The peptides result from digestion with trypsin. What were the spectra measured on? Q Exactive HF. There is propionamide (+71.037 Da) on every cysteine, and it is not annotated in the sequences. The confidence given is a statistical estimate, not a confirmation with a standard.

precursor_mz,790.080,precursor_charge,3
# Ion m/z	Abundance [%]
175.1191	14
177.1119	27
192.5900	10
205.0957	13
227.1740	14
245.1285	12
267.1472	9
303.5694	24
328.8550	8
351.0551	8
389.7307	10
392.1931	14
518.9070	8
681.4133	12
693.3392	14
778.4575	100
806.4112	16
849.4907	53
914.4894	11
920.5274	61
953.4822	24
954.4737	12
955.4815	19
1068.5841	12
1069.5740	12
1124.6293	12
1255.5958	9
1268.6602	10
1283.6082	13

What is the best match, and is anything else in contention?
LLAM[Oxidation]M[Oxidation]TLFFGSGFAAPFFIVR
Conf.: 99%
Alternative assignments: none

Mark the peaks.
175.1191: y1; 205.0957: int(FG); 227.1740: b2; 245.1285: int(PF); 389.7307: y6^2; 392.1931: int(PFF); 681.4133: y5; 693.3392: b6; 778.4575: y6; 806.4112: b7; 849.4907: y7; 920.5274: y8; 953.4822: b8; 1124.6293: y10; 1268.6602: y12; 1283.6082: b12-H2O

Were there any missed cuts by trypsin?
None were missed.

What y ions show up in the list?
y1, y5, y6, y7, y8, y10 and y12.